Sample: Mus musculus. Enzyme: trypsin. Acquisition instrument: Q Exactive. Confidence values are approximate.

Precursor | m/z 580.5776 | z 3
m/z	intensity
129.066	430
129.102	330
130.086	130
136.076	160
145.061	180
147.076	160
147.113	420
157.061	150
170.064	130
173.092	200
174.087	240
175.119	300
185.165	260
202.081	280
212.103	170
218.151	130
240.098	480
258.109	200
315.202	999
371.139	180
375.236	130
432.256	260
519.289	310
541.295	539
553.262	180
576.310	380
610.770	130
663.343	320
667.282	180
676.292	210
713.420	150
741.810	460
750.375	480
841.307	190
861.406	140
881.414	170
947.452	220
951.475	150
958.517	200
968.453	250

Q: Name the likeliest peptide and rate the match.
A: EQMMN[Deamidated]HSMSSGSGSLR, 98%

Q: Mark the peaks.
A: 145.061 (SG internal), 175.119 (y1+), 202.081 (GSG internal), 240.098 (b2-H2O+), 258.109 (b2+), 371.139 (b3-H2O+), 375.236 (y3+), 432.256 (y4+), 519.289 (y5+), 553.262 (y11++), 576.310 (y6+), 610.770 (y12++), 663.343 (y7+), 667.282 (y13-H2O++), 676.292 (y13++), 741.810 (y14++), 750.375 (y8+), 881.414 (y9+), 968.453 (y10+)

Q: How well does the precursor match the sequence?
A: We calculate m/z 580.5764, so the error is +2.1 ppm.

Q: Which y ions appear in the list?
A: y1, y3, y4, y5, y6, y7, y8, y9, y10, y11, y12, y13 and y14.

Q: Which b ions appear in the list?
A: b2.